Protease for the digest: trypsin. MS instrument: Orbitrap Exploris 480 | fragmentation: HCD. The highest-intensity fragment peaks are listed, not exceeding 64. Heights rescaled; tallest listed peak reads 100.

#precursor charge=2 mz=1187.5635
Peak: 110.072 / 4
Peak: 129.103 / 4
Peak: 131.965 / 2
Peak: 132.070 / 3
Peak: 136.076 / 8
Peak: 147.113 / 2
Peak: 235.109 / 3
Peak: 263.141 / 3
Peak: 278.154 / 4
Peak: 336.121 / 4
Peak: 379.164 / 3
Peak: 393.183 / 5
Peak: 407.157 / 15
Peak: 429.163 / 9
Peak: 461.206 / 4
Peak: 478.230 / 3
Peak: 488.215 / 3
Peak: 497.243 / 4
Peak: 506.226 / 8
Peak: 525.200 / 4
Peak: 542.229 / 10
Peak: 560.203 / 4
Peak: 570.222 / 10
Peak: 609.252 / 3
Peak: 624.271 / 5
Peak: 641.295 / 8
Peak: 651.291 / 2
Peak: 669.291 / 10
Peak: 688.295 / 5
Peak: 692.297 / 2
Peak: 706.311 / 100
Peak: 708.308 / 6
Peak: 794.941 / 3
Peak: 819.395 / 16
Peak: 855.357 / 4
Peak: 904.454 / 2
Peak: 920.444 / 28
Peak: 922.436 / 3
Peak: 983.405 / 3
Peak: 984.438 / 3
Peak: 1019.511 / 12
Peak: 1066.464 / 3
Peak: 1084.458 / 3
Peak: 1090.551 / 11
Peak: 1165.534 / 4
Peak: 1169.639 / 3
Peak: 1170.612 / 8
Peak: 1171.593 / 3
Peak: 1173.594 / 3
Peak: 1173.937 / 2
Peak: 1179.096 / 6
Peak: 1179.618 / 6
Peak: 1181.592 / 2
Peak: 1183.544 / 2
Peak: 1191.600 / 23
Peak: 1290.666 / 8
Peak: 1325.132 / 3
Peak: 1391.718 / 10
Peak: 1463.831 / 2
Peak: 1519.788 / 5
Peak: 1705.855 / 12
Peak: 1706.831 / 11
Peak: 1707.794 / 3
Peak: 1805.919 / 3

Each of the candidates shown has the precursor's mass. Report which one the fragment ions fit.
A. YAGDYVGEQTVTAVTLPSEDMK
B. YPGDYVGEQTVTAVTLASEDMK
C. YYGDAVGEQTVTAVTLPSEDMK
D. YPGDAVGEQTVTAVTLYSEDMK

Result: A, YAGDYVGEQTVTAVTLPSEDMK. Matching b and y ions: 22 for A, 4 for B, 20 for C and 4 for D.

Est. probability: 99%
Ions assigned:
129.103 y1-H2O+
136.076 immonium Y
147.113 y1+
235.109 b2+
263.141 int. YV
278.154 y2+
336.121 int. GDY
379.164 a4+
393.183 y3+
407.157 b4+
429.163 int. PSED
542.229 a5+
560.203 int. PSEDM
570.222 b5+
609.252 y5+
641.295 a6+
669.291 b6+
688.295 y6-H2O+
706.311 y6+
708.308 b7-H2O+
819.395 y7+
855.357 b8+
920.444 y8+
983.405 b9+
1019.511 y9+
1066.464 b10-H2O+
1084.458 b10+
1090.551 y10+
1165.534 b11-H2O+
1173.594 y11-H2O+
1183.544 b11+
1191.600 y11+
1290.666 y12+
1391.718 y13+
1519.788 y14+
1705.855 y16+